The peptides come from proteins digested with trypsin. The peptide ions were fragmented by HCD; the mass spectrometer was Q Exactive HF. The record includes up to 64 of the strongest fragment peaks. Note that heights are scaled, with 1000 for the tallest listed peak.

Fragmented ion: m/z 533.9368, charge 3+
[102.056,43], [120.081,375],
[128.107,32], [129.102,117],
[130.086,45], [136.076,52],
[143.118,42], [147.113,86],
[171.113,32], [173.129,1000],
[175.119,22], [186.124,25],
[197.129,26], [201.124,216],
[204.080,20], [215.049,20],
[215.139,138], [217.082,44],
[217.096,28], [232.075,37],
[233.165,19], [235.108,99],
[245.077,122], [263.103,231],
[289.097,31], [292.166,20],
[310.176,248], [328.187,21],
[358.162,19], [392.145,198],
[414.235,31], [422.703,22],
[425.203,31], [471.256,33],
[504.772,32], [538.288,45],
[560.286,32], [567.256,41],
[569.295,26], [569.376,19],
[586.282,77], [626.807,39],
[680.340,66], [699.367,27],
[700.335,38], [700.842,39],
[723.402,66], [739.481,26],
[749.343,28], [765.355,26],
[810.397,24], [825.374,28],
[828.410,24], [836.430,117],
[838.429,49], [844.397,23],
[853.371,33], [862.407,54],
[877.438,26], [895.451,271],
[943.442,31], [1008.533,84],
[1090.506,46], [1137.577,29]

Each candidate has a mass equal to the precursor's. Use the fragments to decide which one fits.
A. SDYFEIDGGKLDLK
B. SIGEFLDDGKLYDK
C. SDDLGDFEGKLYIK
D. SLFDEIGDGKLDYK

Candidate D. Series b and y, matched ions: 2 for A, 7 for B, 2 for C and 14 for D.

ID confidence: 0.99
Ion assignments:
147.11  y1
310.18  y2
425.20  y3
538.29  y4
723.40  y6
838.43  y7
895.45  y8
1008.53  y9
504.77  y9 2+
1137.58  y10
569.30  y10 2+
626.81  y11 2+
700.34  y12 2+
201.12  b2
129.10  y1-H2O
130.09  y1-NH3
292.17  y2-H2O
877.44  y8-H2O
560.29  y10-H2O 2+
173.13  a2
143.12  internal IG-CO
171.11  internal IG
186.12  internal GK
217.08  internal DE-CO
235.11  internal FD-CO
245.08  internal DE
263.10  internal FD
358.16  internal DEI
392.15  internal FDE
414.24  internal DGKL
102.06  Imm-E
120.08  Imm-F
136.08  Imm-Y
700.84  y12 2+ isotope